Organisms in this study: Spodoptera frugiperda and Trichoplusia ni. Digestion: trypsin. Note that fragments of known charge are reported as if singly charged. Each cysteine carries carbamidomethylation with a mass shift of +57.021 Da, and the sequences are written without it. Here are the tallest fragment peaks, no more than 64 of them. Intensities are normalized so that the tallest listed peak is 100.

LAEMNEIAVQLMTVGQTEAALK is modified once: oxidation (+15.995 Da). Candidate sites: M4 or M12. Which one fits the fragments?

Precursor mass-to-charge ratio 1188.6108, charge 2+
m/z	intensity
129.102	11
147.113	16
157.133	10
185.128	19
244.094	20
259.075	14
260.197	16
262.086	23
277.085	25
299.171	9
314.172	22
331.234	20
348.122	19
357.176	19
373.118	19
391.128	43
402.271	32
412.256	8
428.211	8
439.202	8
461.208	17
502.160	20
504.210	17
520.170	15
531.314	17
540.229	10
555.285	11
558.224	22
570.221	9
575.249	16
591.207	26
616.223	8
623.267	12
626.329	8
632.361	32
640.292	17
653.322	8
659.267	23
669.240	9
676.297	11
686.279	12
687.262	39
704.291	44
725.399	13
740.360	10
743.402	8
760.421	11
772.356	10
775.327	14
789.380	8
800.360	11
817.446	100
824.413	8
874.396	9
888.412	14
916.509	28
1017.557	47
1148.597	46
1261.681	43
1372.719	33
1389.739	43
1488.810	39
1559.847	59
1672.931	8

Compatible with b6 at 704.291, y11 at 1148.597 and y15 at 1559.847: M4. Not compatible: M12. The modification sits at M4, so the peptide is LAEM[Oxidation]NEIAVQLMTVGQTEAALK.

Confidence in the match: secure, 99%
Annotation: 147.113 (y1), 260.197 (y2), 331.234 (y3), 402.271 (y4), 531.314 (y5), 632.361 (y6), 760.421 (y7), 817.446 (y8), 916.509 (y9), 1017.557 (y10), 1148.597 (y11), 1261.681 (y12), 1389.739 (y13), 1488.810 (y14), 1559.847 (y15), 1672.931 (y16), 185.128 (b2), 314.172 (b3), 461.208 (b4), 575.249 (b5), 704.291 (b6), 888.412 (b8), 129.102 (y1-H2O), 1372.719 (y13-NH3), 558.224 (b5-NH3), 640.292 (b6-CH4SO), 686.279 (b6-H2O), 687.262 (b6-NH3), 824.413 (b8-CH4SO), 157.133 (a2), 676.297 (a6), 244.094 (int(NE)), 259.075 (int(EM[Oxidation]-H2O)), 262.086 (int(M[Oxidation]N)), 277.085 (int(EM[Oxidation])), 299.171 (int(AVQ)), 348.122 (int(AEM[Oxidation])), 357.176 (int(NEI)), 373.118 (int(EM[Oxidation]N-H2O)), 391.128 (int(EM[Oxidation]N)), 412.256 (int(IAVQ)), 428.211 (int(NEIA)), 504.210 (int(M[Oxidation]NEI)), 520.170 (int(EM[Oxidation]NE))